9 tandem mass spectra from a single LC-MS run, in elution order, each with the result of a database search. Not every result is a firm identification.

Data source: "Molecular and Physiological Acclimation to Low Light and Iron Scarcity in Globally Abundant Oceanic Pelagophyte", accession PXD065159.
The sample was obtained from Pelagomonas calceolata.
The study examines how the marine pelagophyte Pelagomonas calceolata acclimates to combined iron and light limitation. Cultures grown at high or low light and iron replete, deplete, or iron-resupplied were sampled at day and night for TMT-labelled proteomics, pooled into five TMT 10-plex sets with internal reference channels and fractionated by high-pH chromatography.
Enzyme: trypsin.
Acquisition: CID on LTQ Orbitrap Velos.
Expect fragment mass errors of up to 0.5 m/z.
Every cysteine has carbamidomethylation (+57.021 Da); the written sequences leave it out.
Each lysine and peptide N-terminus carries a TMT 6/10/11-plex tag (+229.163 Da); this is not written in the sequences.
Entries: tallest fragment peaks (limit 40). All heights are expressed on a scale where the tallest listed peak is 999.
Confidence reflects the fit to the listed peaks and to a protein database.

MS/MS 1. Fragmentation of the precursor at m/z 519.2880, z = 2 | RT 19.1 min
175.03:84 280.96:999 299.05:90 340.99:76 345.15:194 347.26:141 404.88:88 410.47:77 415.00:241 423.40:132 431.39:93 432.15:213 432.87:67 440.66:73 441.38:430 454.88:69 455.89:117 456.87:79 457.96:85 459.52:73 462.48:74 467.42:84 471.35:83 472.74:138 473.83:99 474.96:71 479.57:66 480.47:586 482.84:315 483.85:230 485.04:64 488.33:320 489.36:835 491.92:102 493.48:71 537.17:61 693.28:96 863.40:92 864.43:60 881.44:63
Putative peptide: none found

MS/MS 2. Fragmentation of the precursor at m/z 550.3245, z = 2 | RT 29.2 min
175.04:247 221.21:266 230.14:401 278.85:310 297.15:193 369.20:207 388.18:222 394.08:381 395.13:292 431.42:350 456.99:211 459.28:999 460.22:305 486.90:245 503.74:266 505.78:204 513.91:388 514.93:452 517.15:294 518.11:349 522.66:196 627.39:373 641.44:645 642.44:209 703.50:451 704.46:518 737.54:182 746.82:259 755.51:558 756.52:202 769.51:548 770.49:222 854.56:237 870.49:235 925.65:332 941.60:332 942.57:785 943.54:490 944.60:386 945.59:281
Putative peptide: TGAPAQVAR (0.95)
Elemental formula: C44[13C]4H83N14[15N]O14
Share of listed intensity explained: 40%
Residues the ladder does not order: P4-A5
Fragment ions:
- b3, 459.28
- y6, 641.44
- b6, 755.51
- y8, 769.51
- b5, 627.39
- a3, 431.42
- b8, 925.65
- b3 M+1, 460.22
- y1, 175.04
- b7, 854.56
- b2, 388.18
- y8 M+1, 770.49
- y6 M+1, 642.44
- b6 M+1, 756.52
- b6-H2O, 737.54

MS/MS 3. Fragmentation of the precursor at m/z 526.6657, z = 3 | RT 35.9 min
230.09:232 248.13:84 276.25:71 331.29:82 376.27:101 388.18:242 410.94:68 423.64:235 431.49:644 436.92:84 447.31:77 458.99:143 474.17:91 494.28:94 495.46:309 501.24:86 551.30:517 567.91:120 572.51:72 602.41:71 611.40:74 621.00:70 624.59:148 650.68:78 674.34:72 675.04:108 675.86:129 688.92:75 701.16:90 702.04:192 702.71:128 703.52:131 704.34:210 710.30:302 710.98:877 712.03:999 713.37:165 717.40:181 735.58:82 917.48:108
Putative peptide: TISADKQK (0.80); else another sequence or form (0.20)
Fragment ions:
- y3++, 431.49
- b5, 717.40
- y7++, 624.59
- y6++, 567.91
- y1, 376.27
- b1, 331.29
- b4, 602.41

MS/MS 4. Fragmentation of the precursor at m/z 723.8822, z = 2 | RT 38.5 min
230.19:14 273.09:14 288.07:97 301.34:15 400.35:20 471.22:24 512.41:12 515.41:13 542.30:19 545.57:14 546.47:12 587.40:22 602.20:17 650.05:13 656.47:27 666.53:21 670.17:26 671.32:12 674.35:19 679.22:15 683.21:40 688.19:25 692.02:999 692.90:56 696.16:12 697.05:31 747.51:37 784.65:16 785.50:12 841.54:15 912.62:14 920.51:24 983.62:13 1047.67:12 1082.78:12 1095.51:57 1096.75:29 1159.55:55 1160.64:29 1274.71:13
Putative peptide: AVAAGM[+15.9949]NPSDLR (0.80); else another sequence or form (0.20)
Fragment ions:
- y2, 288.07
- b10, 1159.55
- y6-H2O, 683.21
- b10 M+1, 1160.64
- b3, 471.22
- y5, 587.40

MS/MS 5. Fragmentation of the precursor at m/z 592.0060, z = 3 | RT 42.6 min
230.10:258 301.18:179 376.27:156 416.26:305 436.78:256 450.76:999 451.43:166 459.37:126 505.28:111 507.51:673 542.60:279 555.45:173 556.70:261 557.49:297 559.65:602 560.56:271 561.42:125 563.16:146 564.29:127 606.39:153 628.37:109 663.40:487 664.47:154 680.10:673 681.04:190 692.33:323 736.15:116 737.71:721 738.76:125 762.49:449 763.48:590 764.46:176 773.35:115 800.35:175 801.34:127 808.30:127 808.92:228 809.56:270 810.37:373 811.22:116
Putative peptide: unassigned

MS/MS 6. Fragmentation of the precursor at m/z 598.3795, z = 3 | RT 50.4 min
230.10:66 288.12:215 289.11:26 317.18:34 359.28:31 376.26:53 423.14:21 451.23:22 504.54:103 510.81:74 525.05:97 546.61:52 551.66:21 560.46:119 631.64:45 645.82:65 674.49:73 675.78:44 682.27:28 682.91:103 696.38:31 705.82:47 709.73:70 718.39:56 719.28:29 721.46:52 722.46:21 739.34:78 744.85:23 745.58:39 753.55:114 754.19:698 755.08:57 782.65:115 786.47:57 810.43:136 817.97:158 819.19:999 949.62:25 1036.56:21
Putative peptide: SIGKGFAGLQK (0.95)
Elemental formula: C74[13C]12H144N17[15N]3O20
Share of listed intensity explained: 20%
Residues the ladder does not order: G3-K4, G5-F6, G8-L9
Fragment ions:
- b7++, 560.46
- y2, 504.54
- y9++, 682.91
- b6++, 525.05
- y10++, 739.34
- y4, 674.49
- b10++, 709.73
- y1, 376.26
- y5, 745.58
- b1, 317.18
- y1-NH3, 359.28
- y7, 949.62

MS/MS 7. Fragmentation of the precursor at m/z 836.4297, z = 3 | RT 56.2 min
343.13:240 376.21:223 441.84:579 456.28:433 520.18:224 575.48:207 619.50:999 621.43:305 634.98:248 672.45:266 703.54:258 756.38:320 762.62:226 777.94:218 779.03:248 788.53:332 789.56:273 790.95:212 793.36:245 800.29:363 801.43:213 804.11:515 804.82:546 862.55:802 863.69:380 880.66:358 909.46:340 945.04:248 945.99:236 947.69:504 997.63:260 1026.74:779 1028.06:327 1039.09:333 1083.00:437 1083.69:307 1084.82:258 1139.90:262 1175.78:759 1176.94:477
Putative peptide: unassigned

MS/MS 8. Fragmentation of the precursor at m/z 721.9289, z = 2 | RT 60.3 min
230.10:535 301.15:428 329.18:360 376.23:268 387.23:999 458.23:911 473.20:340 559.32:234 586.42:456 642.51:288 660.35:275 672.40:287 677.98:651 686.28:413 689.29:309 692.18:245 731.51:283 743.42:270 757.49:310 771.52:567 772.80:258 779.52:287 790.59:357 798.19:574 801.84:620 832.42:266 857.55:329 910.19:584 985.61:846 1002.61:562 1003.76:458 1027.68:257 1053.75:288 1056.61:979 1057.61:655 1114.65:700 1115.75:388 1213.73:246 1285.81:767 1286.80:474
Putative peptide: VSGINALGDIVR (0.99)
Elemental formula: C60[13C]4H112N17[15N]O19
Share of listed intensity explained: 40%
Residues the ladder does not order: G8-D9, I10-R12
Fragment ions:
- y3, 387.23
- b9, 1056.61
- y11, 1114.65
- b9 M+1, 1057.61
- b6, 771.52
- b4, 586.42
- a1, 301.15
- y11 M+1, 1115.75
- b1, 329.18
- b3, 473.20
- y8, 857.55
- y6, 672.40
- y7, 743.42
- y10, 1027.68
- y5, 559.32

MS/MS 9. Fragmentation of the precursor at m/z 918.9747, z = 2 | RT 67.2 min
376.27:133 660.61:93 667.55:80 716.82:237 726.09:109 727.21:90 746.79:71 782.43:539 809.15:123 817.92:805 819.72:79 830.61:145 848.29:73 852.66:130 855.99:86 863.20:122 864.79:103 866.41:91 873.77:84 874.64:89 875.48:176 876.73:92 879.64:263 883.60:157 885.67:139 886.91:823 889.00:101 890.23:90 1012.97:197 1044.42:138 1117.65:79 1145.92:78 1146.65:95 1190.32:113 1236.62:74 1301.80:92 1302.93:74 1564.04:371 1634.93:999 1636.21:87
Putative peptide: unassigned